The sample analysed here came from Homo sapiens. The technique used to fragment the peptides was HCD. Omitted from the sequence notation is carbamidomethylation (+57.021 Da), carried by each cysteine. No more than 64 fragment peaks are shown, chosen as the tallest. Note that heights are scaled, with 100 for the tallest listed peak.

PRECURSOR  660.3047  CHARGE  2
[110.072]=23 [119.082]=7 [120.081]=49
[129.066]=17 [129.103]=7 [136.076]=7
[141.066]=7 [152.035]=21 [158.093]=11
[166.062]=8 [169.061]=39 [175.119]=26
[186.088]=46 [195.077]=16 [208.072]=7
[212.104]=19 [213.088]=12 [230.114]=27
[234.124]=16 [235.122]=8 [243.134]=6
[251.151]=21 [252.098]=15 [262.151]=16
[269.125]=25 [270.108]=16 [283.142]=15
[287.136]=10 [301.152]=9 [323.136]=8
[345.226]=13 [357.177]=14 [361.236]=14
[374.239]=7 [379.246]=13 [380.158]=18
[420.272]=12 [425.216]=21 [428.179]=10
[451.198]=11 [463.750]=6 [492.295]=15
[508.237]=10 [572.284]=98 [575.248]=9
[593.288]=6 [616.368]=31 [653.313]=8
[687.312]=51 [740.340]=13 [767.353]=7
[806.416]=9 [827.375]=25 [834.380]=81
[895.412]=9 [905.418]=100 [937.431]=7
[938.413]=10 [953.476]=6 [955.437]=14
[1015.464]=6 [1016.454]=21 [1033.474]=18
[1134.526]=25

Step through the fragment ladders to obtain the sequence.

The 2+ precursor ion, m/z 660.3047, has neutral mass 1318.595 Da.

Starting from water plus a proton (19.018), the y series reads from the C-terminus:
y1 175.119: +156.101 = R
y2 262.151: +87.032 = S
y3 425.216: +163.065 = Y
y4 572.284: +147.068 = F
y5 687.312: +115.028 = D
y6 834.380: +147.068 = F
y7 905.418: +71.038 = A
y8 1033.474: +128.056 = Q
y9 1134.526: +101.052 = T
From the last y ion to the intact peptide (MH+): 185.08 = maybe A + N, or G + Q; order not shown

For the b series, read from the N-terminus and start from a proton (1.007):
b2 186.088: +185.081 = maybe A + N, or G + Q; order not shown
b3 287.136: +101.048 = T

Reading, N- to C-terminus: <185.081>TQAFDFYSR (unresolved stretches are given as masses).

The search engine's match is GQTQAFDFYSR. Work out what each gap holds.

- GQ: calculated 185.080, observed 185.081
Calculated mass 1318.594 Da; observed 1318.595 Da.

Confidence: secure, 99%
Fragment annotation:
y1 175.119
y2 262.151
y3 425.216
y4 572.284
y5 687.312
y6 834.380
y7 905.418
y8 1033.474
y9 1134.526
b2 186.088
b3 287.136
y8-18 1015.464
y8-17 1016.454
y8-18^2 508.237
b2-17 169.061
b3-18 269.125
b3-17 270.108
a2 158.093
int(QT-18) 212.104
int(QT) 230.114
int(TQA-18) 283.142
int(TQA) 301.152
imm. F 120.081
imm. Y 136.076